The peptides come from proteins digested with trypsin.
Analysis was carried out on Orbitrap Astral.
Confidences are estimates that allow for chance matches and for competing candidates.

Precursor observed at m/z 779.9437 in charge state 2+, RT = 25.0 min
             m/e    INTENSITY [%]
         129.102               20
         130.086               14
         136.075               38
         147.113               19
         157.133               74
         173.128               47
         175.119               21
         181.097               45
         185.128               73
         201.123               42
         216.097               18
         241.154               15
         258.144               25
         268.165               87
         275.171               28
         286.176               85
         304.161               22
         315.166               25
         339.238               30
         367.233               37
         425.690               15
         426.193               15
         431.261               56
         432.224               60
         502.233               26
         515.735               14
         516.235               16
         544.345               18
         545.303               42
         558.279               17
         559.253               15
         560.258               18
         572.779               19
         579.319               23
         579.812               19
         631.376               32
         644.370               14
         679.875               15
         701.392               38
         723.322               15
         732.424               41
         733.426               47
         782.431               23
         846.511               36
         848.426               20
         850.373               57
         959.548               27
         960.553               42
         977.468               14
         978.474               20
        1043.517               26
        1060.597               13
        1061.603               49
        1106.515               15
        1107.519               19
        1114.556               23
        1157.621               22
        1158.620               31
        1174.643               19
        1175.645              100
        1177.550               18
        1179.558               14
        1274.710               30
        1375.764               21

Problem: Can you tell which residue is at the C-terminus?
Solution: Lysine (K).

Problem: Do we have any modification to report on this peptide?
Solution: No.

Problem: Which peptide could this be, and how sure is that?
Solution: ALTVNTNITSLGVQK (near certain, 99%)

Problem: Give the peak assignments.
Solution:
ion	m/z
y1-18	129.102
y1-17	130.086
y1	147.113
a2	157.133
b2	185.128
y2-17	258.144
b3-18	268.165
y2	275.171
b3	286.176
TVN internal	315.166
b4-18	367.233
y4	431.261
y5	544.345
y6	631.376
y7	732.424
y9	959.548
y10	1060.597
y11-17	1157.621
y11	1174.643
Apparently also in the isolation window: M(ox)PSAVGYQPTLAEEM(ox)GVLQER/3 at m/z 780.04, with y1 175.119, y2 304.161, b5 502.233, y4 545.303, b6 559.253, y5 644.370, y6 701.392, y7 848.426, b8 850.373, y8 977.468, y9 1106.515, y10 1177.550